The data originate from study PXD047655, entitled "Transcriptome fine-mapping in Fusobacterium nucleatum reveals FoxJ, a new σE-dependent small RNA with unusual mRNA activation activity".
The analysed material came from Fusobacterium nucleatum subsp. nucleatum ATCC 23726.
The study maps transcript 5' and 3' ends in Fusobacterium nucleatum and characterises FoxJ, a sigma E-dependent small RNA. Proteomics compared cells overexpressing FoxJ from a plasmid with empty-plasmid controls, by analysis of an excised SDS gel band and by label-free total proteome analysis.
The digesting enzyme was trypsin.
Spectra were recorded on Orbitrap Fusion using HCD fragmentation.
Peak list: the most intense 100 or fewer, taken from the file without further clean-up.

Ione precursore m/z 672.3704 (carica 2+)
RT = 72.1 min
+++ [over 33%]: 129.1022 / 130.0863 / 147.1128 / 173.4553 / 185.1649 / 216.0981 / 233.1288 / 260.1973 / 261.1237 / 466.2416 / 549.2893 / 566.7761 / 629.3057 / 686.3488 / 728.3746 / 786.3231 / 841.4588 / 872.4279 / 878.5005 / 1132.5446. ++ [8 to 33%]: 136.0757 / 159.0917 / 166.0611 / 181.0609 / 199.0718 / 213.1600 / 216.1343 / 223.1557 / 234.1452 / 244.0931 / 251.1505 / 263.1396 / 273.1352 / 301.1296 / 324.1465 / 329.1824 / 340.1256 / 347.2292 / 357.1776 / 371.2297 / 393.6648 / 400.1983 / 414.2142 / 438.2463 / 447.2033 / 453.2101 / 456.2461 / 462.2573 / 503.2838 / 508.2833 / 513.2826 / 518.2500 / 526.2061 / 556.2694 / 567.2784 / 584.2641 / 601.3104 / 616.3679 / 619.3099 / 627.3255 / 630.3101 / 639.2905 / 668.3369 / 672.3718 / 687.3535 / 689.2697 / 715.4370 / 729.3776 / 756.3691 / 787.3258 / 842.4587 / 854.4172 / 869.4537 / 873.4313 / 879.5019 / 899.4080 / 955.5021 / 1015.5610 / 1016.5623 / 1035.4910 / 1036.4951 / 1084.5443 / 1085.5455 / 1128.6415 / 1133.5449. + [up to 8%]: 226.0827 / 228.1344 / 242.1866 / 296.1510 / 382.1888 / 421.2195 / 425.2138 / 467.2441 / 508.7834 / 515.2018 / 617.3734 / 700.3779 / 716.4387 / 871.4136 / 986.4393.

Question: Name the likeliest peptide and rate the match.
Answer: SQLHYVINELK, secure, 99%

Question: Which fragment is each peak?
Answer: y1-H2O = 129.1022, y1-NH3 = 130.0863, imm(Y) = 136.0757, y1 = 147.1128, b2-NH3 = 199.0718, b2 = 216.0981, y2-H2O = 242.1866, y2 = 260.1973, b3 = 329.1824, int(INE) = 357.1776, y3-H2O = 371.2297, int(HYV) = 400.1983, int(LHY) = 414.2142, a4 = 438.2463, int(VINE) = 456.2461, b4 = 466.2416, b4 iso1 = 467.2441, y4 = 503.2838, y8^2 = 508.2833, y8^2 iso1 = 508.7834, int(LHYV) = 513.2826, a5 = 601.3104, y5 = 616.3679, y5 iso1 = 617.3734, b5 = 629.3057, b5 iso1 = 630.3101, prec^2 = 672.3718, a6 = 700.3779, y6 = 715.4370, y6 iso1 = 716.4387, b6 = 728.3746, b6 iso1 = 729.3776, b7 = 841.4588, b7 iso1 = 842.4587, y7 = 878.5005, y7 iso1 = 879.5019, b8 = 955.5021, y8 = 1015.5610, y8 iso1 = 1016.5623, b9 = 1084.5443, b9 iso1 = 1085.5455, y9 = 1128.6415